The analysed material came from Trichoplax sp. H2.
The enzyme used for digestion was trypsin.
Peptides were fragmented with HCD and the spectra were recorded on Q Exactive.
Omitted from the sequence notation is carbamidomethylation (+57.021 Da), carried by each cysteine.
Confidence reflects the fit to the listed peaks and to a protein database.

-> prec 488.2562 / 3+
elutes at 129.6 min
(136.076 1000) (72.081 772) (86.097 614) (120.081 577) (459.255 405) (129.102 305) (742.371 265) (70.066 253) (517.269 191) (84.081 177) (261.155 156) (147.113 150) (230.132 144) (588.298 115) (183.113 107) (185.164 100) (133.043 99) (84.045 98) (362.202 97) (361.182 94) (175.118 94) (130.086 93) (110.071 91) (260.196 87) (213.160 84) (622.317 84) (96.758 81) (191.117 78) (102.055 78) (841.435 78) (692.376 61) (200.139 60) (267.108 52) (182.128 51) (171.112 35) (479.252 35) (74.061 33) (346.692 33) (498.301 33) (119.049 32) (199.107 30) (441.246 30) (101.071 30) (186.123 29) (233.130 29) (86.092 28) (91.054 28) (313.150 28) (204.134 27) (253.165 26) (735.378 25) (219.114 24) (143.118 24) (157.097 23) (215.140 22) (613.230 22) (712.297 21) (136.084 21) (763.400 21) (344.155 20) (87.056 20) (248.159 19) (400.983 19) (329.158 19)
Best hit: IRIDEDVYPTGGK (prob. 99%)
Modified residues: none; Error: +0.3 ppm; Share of listed intensity explained: 66%; Cleavages seen: 8 of 12; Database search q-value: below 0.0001; Order taken from the database: I1-D4, E5-D6
Explained peaks:
70.066,imm P
72.081,imm V
74.061,y1++
84.045,imm E-H2O
84.081,imm K-NH3
86.097,imm L/I
102.055,imm E
129.102,y1-H2O
130.086,y1-NH3
136.076,imm Y
147.113,y1
171.112,internal PT-CO
186.123,y2-H2O
199.107,internal PT
204.134,y2
230.132,y5++
253.165,b2-NH3
261.155,y3
313.150,internal PTGG
362.202,y4
441.246,y5-H2O
459.255,y5
498.301,b4
622.317,y6
742.371,b6
841.435,b7